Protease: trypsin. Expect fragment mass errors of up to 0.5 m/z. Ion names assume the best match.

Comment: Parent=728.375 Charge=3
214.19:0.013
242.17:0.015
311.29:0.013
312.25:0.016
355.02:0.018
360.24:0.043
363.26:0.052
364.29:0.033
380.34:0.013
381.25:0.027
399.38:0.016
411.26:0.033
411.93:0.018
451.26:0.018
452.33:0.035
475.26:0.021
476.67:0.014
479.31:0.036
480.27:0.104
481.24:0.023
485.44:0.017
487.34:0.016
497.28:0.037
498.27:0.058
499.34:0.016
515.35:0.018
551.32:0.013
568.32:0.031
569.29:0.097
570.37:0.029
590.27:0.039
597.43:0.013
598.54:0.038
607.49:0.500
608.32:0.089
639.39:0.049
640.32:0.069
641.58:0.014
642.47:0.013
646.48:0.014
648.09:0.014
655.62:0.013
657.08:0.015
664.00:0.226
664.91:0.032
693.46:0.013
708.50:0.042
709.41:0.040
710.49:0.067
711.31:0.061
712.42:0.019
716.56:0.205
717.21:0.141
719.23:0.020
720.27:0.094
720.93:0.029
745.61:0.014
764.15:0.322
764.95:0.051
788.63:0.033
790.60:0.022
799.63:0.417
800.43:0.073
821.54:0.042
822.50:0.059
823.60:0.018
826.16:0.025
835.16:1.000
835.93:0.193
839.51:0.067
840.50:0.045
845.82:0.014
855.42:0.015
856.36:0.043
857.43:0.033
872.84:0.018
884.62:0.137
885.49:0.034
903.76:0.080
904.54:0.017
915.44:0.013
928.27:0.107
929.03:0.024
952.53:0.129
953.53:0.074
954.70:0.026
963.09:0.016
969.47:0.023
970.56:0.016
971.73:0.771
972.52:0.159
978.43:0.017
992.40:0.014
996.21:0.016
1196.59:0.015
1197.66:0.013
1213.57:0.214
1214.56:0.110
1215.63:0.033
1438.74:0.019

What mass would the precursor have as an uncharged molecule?
First m/z − 1.00728, then × 3: 2182.103 Da.

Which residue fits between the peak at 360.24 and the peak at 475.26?
The two peaks differ by 115.02; this matches aspartate (D), residue mass 115.03.

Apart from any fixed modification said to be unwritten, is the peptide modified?
No.

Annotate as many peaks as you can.
y15^2 (835.16); y18^2 (971.73); y10^2 (607.49); y14^2 (799.63); y13^2 (764.15); y11^2 (664.00); y10 (1213.57); y16^2 (884.62); b10-H2O or y8-NH3 (952.53); y17^2 (928.27); b6-NH3 (569.29); y12^2 or b14-H2O^2 (720.27); b17-H2O^2 (903.76); b7-NH3 (640.32); b5-NH3 (498.27); b7-H2O (639.39); y7 (856.36); y3 (360.24); y5 (590.27); b5-H2O (497.28); b6-H2O (568.32); b6-NH3 13C (570.37); y8 (969.47); y4 (475.26); b5-NH3 13C (499.34)

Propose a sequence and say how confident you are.
QISSVAASLIPFLEHDDANR (prob. 0.99)